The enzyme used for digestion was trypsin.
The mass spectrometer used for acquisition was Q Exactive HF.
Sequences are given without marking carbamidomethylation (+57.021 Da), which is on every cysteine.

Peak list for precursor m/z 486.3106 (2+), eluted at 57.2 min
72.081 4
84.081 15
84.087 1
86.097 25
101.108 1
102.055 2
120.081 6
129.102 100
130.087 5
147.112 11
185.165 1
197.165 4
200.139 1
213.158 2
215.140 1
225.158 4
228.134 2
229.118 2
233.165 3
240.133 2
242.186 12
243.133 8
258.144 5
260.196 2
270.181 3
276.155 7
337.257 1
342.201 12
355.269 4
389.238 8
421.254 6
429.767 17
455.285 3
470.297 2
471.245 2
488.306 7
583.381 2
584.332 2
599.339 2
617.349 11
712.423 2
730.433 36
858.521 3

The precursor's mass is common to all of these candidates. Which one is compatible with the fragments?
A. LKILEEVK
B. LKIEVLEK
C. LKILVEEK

It is B, LKIEVLEK. b and y ions matched to peaks: 7 for A, 11 for B and 8 for C.

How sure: 99%
Peak labels:
ion	m/z
imm V	72.081
imm K-NH3	84.081
imm L/I	86.097
imm K	101.108
imm E	102.055
y1-H2O	129.102
y1-NH3	130.087
y1	147.112
internal-VL-CO	185.165
internal-VL	213.158
internal-IE-CO	215.140
b2-NH3	225.158
internal-EV	229.118
b2	242.186
internal-IE	243.133
y2-H2O	258.144
y2	276.155
b3-H2O	337.257
internal-IEV	342.201
b3	355.269
y3	389.238
y7-NH3²⁺	421.254
y7²⁺	429.767
internal-IEVL	455.285
y4-H2O	470.297
internal-EVLE	471.245
y4	488.306
b5	583.381
y5-H2O	599.339
y5	617.349
y6-H2O	712.423
y6	730.433
y7	858.521